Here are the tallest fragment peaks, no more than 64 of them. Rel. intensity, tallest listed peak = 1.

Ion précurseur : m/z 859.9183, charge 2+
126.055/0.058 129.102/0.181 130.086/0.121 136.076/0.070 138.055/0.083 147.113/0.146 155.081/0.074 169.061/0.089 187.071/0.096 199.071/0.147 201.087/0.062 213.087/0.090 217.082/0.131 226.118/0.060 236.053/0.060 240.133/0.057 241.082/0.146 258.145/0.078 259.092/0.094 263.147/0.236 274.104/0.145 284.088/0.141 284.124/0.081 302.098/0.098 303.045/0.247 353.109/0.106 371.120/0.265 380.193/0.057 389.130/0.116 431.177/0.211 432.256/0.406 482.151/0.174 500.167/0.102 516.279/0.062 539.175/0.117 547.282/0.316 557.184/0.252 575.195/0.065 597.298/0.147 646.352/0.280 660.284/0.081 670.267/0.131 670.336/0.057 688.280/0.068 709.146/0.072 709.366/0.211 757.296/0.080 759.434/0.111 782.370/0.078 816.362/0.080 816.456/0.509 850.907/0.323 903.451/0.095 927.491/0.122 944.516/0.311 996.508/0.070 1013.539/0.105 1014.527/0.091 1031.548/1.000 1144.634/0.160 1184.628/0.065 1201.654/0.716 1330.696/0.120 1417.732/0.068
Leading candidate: EGDSEGLSQGLVDREK 99%
Chemical formula: C69H115N21O30
Calculated mass: 1717.8119 Da
Precursor mass error: +5.9 ppm
Bond coverage: 13 of 15
Taxon: Homo sapiens
Explained peaks: [(147.113, "y1"), (432.256, "y3"), (547.282, "y4"), (646.352, "y5"), (759.434, "y6"), (816.456, "y7"), (944.516, "y8"), (1031.548, "y9"), (516.279, "y9++"), (1144.634, "y10"), (1201.654, "y11"), (1330.696, "y12"), (1417.732, "y13"), (709.366, "y13++"), (187.071, "b2"), (302.098, "b3"), (389.130, "b4"), (575.195, "b6"), (688.280, "b7"), (129.102, "y1-H2O"), (130.086, "y1-NH3"), (258.145, "y2-H2O"), (927.491, "y8-NH3"), (1013.539, "y9-H2O"), (1014.527, "y9-NH3"), (1184.628, "y11-NH3"), (169.061, "b2-H2O"), (284.088, "b3-H2O"), (371.120, "b4-H2O"), (500.167, "b5-H2O"), (557.184, "b6-H2O"), (670.267, "b7-H2O"), (757.296, "b8-H2O"), (274.104, "a3"), (660.284, "a7"), (850.907, "parent-H2O++"), (199.071, "int. SE-H2O"), (217.082, "int. SE")]

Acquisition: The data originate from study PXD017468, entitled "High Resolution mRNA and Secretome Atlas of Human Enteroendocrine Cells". Source organism: Homo sapiens. Human gut organoids were induced to form enteroendocrine cells by transient NEUROG3 expression to map the hormones and peptides these cells secrete. Conditioned media from forskolin-stimulated organoids were split by a 10 kDa filter, and the endogenous peptide filtrate was analysed by LC-MS. Ileal enteroendocrine organoid secretomes are compared with control organoids in triplicate. Experimental condition: material: organoid conditioned medium; treatment: forskolin; dose: 10 µM; time: 24 h secretion after 5 days differentiation; extract: 10 kDa filtrate, endogenous peptides. Peptides were generated by digestion with trypsin. The instrument in this experiment was Q Exactive HF; ions were fragmented by HCD.